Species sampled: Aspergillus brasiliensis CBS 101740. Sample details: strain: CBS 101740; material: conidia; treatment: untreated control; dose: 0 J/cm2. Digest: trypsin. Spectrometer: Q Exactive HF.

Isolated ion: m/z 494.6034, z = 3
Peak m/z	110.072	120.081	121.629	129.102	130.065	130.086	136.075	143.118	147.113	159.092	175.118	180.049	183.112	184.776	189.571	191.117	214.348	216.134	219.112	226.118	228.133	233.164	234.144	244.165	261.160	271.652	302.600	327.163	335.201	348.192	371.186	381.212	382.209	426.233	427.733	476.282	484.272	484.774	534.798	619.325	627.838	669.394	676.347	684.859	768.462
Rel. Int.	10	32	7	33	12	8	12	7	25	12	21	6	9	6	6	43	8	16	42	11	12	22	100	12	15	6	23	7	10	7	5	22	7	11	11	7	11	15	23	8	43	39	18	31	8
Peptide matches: {"INWTIIGHSERR": 0.99}
Modified residues: none
Calculated monoisotopic mass: 1480.7899 Da
Cleavages seen: 7 of 11
Taxon: Aspergillus brasiliensis
Stretches of unproven order: G7-R11
What each peak is:
| m/z | ion |
|---|---|
| 175.118 | y(1) |
| 371.186 | y(6)++ |
| 427.733 | y(7)++ |
| 484.272 | y(8)++ |
| 534.798 | y(9)++ |
| 627.838 | y(10)++ |
| 684.859 | y(11)++ |
| 228.133 | b(2) |
| 619.325 | y(10)-NH3++ |
| 676.347 | y(11)-NH3++ |
| 110.072 | imm(H) |
| 159.092 | imm(W) |